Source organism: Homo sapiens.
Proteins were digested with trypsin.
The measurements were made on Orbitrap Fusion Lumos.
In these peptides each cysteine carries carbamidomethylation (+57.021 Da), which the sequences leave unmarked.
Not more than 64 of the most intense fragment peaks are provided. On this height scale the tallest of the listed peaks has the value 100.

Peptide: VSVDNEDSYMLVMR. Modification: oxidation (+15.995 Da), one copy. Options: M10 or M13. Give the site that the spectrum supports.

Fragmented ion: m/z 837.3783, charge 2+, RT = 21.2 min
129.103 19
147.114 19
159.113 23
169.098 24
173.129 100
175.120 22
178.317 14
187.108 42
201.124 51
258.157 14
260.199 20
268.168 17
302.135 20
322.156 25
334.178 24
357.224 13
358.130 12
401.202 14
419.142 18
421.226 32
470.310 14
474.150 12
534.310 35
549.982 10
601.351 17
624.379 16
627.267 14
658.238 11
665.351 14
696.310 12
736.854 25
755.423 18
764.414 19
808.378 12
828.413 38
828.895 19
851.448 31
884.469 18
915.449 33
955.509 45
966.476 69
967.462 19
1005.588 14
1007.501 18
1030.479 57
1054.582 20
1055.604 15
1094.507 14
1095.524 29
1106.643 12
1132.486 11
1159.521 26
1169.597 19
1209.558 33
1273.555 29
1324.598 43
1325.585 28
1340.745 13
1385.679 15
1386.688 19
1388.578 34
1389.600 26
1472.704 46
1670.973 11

Supporting ion data: y2 at 322.156, y3 at 421.226 and y4 at 534.310. Fit: M13, not M10. Modification site M13, peptide VSVDNEDSYMLVM(+15.99)R.

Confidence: 99%
Peak identities: y1 175.120, y2 322.156, y3 421.226, y4 534.310, y5 665.351, y6 828.413, y7 915.449, y8 1030.479, y9 1159.521, y10 1273.555, y11 1388.578, b2 187.108, b4 401.202, y2-CH4SO 258.157, y3-CH4SO 357.224, y4-CH4SO 470.310, y5-CH4SO 601.351, y6-CH4SO 764.414, y7-CH4SO 851.448, y8-CH4SO 966.476, y9-CH4SO 1095.524, y10-CH4SO 1209.558, y11-CH4SO 1324.598, b2-H2O 169.098, b3-H2O 268.168, b6-NH3 627.267, a2 159.113, internal SVD 302.135, internal DNED 474.150